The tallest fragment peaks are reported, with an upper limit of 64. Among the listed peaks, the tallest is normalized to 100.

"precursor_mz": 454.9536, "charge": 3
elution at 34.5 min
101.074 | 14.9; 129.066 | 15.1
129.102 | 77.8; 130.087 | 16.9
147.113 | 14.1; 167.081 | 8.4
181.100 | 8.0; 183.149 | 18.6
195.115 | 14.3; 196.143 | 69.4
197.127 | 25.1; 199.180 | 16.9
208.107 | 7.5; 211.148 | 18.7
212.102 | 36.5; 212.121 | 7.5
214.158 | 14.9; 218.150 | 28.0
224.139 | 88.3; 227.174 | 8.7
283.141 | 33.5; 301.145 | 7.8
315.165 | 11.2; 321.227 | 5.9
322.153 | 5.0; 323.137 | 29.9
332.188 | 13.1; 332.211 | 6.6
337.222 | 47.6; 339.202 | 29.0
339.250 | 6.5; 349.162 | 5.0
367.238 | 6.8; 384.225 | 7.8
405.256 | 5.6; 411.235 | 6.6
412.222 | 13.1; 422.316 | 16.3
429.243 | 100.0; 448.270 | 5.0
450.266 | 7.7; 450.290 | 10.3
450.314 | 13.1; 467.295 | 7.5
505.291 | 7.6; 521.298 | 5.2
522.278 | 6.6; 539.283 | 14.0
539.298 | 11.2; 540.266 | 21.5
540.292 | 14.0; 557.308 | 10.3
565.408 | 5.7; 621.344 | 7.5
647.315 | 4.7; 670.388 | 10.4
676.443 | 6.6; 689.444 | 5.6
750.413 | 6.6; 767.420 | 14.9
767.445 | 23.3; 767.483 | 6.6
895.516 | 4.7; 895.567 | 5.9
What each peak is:
y1-H2O	129.102
y1-NH3	130.087
y1	147.113
a2	214.158
y2	218.150
b2-H2O	224.139
internal-PNA	283.141
y3-NH3	315.165
y3	332.188
b3-H2O	337.222
internal-PLQ	339.202
y7++	384.225
y4-H2O	411.235
y4-NH3	412.222
y4	429.243
y8++	448.270
b4-H2O	450.314
internal-KPLQ	467.295
y5	557.308
y6	670.388
b6-NH3	676.443
y7-NH3	750.413
y7	767.445
Putative peptide: QLIIKPLQPNAK (prob. 0.99)
PTMs: none | Formula: C63H111N17O16 | Precursor mass error: -0.4 ppm | Matched intensity: 53% | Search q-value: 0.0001 | Taxon: Mus musculus | Order taken from the database: Q1-I4

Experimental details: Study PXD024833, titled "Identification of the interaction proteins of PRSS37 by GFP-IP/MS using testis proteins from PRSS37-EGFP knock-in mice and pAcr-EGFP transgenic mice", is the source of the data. The biological material was derived from Mus musculus. Digestion: trypsin. Recorded on TripleTOF 5600.